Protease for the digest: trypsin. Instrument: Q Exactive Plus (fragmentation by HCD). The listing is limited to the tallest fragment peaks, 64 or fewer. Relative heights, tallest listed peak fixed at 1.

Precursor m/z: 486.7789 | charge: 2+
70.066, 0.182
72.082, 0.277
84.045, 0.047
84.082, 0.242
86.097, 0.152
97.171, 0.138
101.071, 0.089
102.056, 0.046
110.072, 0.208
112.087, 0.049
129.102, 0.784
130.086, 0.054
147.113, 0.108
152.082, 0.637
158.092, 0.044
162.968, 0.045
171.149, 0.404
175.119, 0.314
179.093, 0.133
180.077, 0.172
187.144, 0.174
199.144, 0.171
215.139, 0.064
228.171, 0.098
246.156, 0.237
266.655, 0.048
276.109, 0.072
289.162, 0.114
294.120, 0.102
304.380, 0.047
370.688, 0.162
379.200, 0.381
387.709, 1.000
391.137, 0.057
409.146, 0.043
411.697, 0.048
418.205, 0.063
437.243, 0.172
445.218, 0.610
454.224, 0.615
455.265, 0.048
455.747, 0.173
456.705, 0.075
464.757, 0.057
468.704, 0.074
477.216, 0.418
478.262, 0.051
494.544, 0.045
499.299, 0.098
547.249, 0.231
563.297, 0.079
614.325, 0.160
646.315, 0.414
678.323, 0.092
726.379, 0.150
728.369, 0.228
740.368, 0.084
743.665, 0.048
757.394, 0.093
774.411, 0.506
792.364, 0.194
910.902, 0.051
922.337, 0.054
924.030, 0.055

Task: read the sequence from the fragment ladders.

Since the precursor at m/z 486.7789 has charge 2+, its neutral mass is 971.543 Da.

y ions: C-terminus first, starting mass water plus a proton (19.018):
y1 175.119: +156.101 = R
y2 289.162: +114.043 = N
y3 418.205: +129.043 = E
y4 547.249: +129.044 = E
y5 646.315: +99.066 = V
y6 774.411: +128.096 = K
Remainder from the last y ion to MH+: 198.14 = perhaps V + V

That gives [198.14]KVEENR; these steps do not settle the rest.

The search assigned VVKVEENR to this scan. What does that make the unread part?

Gap 198.14 -> VV (198.137)
Peptide mass: 971.540 Da (calculated).

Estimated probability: 99%
Interpreted peaks: 72.082 immonium V | 84.045 immonium E-18 | 84.082 immonium K-17 | 102.056 immonium E | 112.087 immonium R-17 | 158.092 y1-17 | 171.149 a2 | 175.119 y1 | 199.144 b2 | 289.162 y2 | 379.200 y6-17^2+ | 387.709 y6^2+ | 418.205 y3 | 437.243 y7^2+ | 478.262 p-17^2+ | 547.249 y4 | 646.315 y5 | 774.411 y6